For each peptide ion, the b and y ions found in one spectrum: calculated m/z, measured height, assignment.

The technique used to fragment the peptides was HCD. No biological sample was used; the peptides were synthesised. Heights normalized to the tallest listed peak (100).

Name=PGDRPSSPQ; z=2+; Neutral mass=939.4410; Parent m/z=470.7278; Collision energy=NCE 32
M/Z        Abund (%)  annotation
147.076    7          y1
155.081    5          b2
244.129    47         y2
270.108    5          b3
305.651    4          b6++
331.161    7          y3
349.167    26         b7++
397.693    18         b8++
426.210    11         b4
610.294    10         b6
671.347    7          y6
697.326    100        b7
786.374    7          y7
843.396    36         y8

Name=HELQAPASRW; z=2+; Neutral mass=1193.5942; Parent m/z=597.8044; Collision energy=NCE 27
M/Z        Abund (%)  annotation
205.097    3          y1
267.109    100        b2
308.664    1          y5++
361.198    1          y2
380.193    24         b3
448.230    2          y3
464.754    1          y8++
495.759    11         b9++
508.251    19         b4
519.267    2          y4
529.275    1          y9++
579.289    30         b5
616.320    57         y5
676.341    1          b6
687.357    35         y6
747.378    2          b7
815.416    37         y7
834.410    1          b8
928.500    93         y8
1057.542   34         y9

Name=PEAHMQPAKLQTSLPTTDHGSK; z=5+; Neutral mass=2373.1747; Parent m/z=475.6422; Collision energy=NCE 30
M/Z        Abund (%)  annotation
147.113    12         y1
214.616    17         y4++
218.103    8          b4++
227.103    8          b2
234.145    4          y2
272.130    6          y5++
281.472    6          y8+++
283.623    6          b5++
291.166    19         y3
298.140    7          b3
322.654    7          y6++
347.652    60         b6++
368.527    3          b10+++
373.177    4          y7++
396.179    5          b7++
421.704    100        y8++
428.225    38         y4
431.697    7          b8++
435.199    49         b4
444.896    3          b12+++
462.240    11         y13+++
473.906    16         b13+++
478.246    8          y9++
495.745    2          b9++
511.601    9          b14+++
521.762    2          y10++
543.252    22         y5
560.969    11         y16+++
566.239    24         b5
572.286    3          y11++
611.317    3          b17+++
616.316    3          b11++
636.315    2          y12++
644.300    40         y6
666.840    2          b12++
692.857    4          y13++
694.298    22         b6
710.356    15         b13++
745.348    27         y7
766.898    7          b14++
842.400    63         y8
862.388    8          b8
955.484    3          y9

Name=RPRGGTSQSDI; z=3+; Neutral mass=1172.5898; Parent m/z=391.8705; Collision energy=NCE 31
M/Z        Abund (%)  annotation
132.102    34         y1
205.635    4          b3++
247.129    11         y2
313.180    9          b6++
356.696    29         b7++
420.725    37         b8++
464.241    14         b9++
521.755    100        b10++
840.443    3          b8

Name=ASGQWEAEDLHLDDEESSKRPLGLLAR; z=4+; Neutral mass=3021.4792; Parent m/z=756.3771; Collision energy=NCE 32
M/Z        Abund (%)  annotation
159.076    54         b2
175.119    16         y1
216.098    8          b3
246.156    1          y2
344.156    36         b4
442.933    1          y12+++
448.295    3          y8++
512.343    3          y9++
529.346    1          y5
530.236    17         b5
555.859    2          y10++
599.375    24         y11++
646.013    45         y17+++
659.278    5          b6
663.896    12         y12++
683.708    34         y18+++
722.050    20         y19+++
728.418    26         y13++
739.482    10         y7
765.064    23         y20+++
785.931    27         y14++
788.743    100        y21+++
794.359    2          b21+++
831.758    86         y22+++
843.444    57         y15++
888.756    29         b24+++
893.784    97         y23+++
899.987    73         y16++
936.470    1          y24+++
950.130    12         b26+++
955.477    14         y25+++
968.516    50         y17++
984.488    6          y26+++
1025.058   15         y18++
1082.572   11         y19++
1147.093   8          y20++
1182.611   14         y21++
1224.528   2          b11
1247.133   4          y22++
1340.172   2          y23++

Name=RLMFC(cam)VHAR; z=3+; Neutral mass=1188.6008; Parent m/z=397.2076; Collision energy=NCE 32
M/Z        Abund (%)  annotation
175.119    86         y1
192.111    31         y3++
201.120    6          b3++
241.645    5          y4++
246.156    61         y2
270.192    24         b2
321.661    5          y5++
383.215    100        y3
401.233    67         b3
482.283    40         y4
548.301    65         b4
642.314    25         y5
708.332    26         b5
789.382    5          y6
807.400    6          b6

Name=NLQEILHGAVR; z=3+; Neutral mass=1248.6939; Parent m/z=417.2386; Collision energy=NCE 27
M/Z        Abund (%)  annotation
175.119    24         y1
228.134    29         b2
270.156    56         y5++
274.187    4          y2
326.698    35         y6++
345.224    6          y3
356.193    5          b3
383.240    28         y7++
402.246    100        y4
447.761    58         y8++
453.246    1          b8++
485.235    1          b4
511.791    54         y9++
539.305    94         y5
568.333    20         y10++
652.389    55         y6
765.473    33         y7
894.516    12         y8
905.484    7          b8

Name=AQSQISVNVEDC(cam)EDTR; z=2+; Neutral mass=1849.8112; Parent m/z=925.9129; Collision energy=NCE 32
M/Z        Abund (%)  annotation
175.119    5          y1
200.103    34         b2
276.167    46         y2
287.135    10         b3
391.194    6          y3
415.194    12         b4
520.236    5          y4
528.278    8          b5
680.267    27         y5
795.294    13         y6
924.336    31         y7
1023.405   22         y8
1137.448   66         y9
1236.516   29         y10
1323.548   100        y11
1436.632   31         y12
1564.691   2          y13
1651.723   13         y14

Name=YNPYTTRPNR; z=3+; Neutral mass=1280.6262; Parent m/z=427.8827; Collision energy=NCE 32
M/Z        Abund (%)  annotation
175.119    11         y1
278.114    6          b2
322.185    7          y5++
372.709    13         y6++
386.215    7          y3
454.241    21         y7++
502.767    100        y8++
559.789    15         y9++

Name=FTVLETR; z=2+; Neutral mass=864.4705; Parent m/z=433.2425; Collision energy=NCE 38
M/Z        Abund (%)  annotation
175.119    35         y1
249.123    18         b2
259.650    1          y4++
276.167    100        y2
309.184    1          y5++
348.192    1          b3
405.209    28         y3
518.293    71         y4
617.362    78         y5
718.409    35         y6

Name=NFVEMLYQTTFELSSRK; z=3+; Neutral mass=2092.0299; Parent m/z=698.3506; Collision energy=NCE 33
M/Z        Abund (%)  annotation
147.113    10         y1
262.119    91         b2
303.214    3          y2
361.187    59         b3
390.246    10         y3
433.740    3          y7++
477.278    44         y4
490.230    11         b4
534.788    12         y9++
590.362    34         y5
598.817    21         y10++
621.270    3          b5
680.349    65         y11++
719.405    36         y6
734.354    4          b6
736.891    36         y12++
802.411    39         y13++
866.473    56         y7
866.932    52         y14++
916.467    46         y15++
967.521    56         y8
1068.568   100        y9
1196.627   57         y10
1359.690   50         y11
1472.774   8          y12

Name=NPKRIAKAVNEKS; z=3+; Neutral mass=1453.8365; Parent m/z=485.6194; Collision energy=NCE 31
M/Z        Abund (%)  annotation
106.050    8          y1
234.145    14         y2
404.761    12         b7++
440.280    7          b8++
477.230    5          y4
480.280    100        y9++
489.814    12         b9++
546.835    14         b10++
609.383    8          b5
611.357    54         b11++
622.378    8          y11++
647.336    7          y6
670.904    30         y12++

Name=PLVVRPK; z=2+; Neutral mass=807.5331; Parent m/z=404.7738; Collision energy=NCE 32
M/Z        Abund (%)  annotation
147.113    64         y1
211.144    46         b2
244.166    25         y2
499.335    31         y4
598.404    100        y5
711.488    62         y6